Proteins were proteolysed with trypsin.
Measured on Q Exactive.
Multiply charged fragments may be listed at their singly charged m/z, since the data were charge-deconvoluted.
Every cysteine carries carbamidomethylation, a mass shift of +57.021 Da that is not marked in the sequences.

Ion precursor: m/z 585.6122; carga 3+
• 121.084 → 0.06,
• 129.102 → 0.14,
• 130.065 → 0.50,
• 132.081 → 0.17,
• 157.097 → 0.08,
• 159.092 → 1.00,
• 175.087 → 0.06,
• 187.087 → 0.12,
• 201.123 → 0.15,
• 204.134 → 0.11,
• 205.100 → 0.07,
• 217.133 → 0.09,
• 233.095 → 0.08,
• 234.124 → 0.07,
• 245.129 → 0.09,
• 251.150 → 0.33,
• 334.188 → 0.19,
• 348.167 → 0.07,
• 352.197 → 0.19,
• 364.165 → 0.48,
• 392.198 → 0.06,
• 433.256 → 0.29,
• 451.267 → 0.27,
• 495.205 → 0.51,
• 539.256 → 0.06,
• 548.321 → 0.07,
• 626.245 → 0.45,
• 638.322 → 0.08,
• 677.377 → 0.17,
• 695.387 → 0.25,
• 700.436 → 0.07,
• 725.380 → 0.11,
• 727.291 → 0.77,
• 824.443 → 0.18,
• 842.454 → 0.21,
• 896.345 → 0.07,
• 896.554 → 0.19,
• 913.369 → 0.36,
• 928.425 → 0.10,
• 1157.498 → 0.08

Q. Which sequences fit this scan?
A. LHTVPFFWTMMCGK (confident, 99%)

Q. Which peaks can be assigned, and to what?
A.
204.13  y2
364.17  y3
495.21  y4
626.25  y5
727.29  y6
913.37  y7
251.15  b2
352.20  b3
451.27  b4
548.32  b5
695.39  b6
842.45  b7
129.10  y1-H2O
896.35  y7-NH3
334.19  b3-H2O
433.26  b4-H2O
217.13  b4-H2O^2+
677.38  b6-H2O
824.44  b7-H2O
201.12  int TV
205.10  int TM-CO
233.10  int TM
245.13  int PF
392.20  int PFF
159.09  immonium W

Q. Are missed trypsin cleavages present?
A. There are none.

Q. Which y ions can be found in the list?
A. y2, y3, y4, y5, y6 and y7.

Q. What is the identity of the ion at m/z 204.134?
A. Identity of m/z 204.134: y2 - the last 2 residues (GK), charge 1+.

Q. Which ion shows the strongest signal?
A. m/z 159.092: immonium W, the immonium ion of tryptophan.